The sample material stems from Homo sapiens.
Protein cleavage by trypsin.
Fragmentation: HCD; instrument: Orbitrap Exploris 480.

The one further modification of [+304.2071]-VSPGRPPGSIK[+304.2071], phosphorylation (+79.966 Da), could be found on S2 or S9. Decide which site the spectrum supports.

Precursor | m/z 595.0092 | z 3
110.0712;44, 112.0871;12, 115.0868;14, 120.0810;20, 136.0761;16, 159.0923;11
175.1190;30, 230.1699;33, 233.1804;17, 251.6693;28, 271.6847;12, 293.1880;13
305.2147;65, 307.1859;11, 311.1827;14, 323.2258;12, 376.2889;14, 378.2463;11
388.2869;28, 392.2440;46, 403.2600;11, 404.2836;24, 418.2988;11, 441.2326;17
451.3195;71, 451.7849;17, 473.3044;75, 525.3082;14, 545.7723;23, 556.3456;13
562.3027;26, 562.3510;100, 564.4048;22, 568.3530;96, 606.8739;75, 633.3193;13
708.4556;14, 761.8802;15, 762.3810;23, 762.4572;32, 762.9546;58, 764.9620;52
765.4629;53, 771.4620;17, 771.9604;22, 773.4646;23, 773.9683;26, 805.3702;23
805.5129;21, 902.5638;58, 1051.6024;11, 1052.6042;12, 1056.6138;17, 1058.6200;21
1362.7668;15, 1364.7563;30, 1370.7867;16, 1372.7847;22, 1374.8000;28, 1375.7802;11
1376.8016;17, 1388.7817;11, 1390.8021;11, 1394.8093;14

The modification lies on S2, hence [+304.2071]-VS[+79.9663]PGRPPGSIK[+304.2071]. The modification must be on S2, not on S9, to fit y9++ at 606.8739, y5+ at 805.5129 and y6+ at 902.5638.

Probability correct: 99%
Fragment annotation: prec-H3PO4+++ 562.3510, b2-H3PO4+ 473.3044, y9++ 606.8739, y1+ 451.3195, intact tag 305.2147, y6+ 902.5638, b5-H3PO4++ 392.2440, b1+ 404.2836, y2+ 564.4048, y5+ 805.5129, y6++ 451.7849, b5++ 441.2326, PGR internal 311.1827, a1+ 376.2889, y4+ 708.4556, Imm-R-NH3 112.0871, y5++ 403.2600